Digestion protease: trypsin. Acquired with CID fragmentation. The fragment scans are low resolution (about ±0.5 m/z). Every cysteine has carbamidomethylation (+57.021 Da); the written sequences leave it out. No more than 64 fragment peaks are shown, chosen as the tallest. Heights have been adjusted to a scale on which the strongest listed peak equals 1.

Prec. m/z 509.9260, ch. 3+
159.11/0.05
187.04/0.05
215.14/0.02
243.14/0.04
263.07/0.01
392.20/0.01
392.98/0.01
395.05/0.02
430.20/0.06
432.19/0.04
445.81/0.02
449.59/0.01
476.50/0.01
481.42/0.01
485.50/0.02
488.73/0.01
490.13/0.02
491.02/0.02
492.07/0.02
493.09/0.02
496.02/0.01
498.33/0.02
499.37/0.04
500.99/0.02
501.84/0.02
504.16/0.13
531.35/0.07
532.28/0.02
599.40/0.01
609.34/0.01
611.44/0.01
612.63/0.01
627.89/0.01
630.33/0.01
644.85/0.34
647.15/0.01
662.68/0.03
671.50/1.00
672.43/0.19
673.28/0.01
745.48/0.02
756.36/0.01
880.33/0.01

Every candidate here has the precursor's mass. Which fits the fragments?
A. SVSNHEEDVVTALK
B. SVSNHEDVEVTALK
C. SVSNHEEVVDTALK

A; SVSNHEEDVVTALK.

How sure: confident, 99%
Fragment annotation: [(159.11, "a2"), (187.04, "b2"), (243.14, "y2-17"), (432.19, "y4"), (499.37, "b9(2+)"), (504.16, "precursor-18(3+)"), (531.35, "y5"), (532.28, "y5 13C"), (671.50, "y12(2+)")]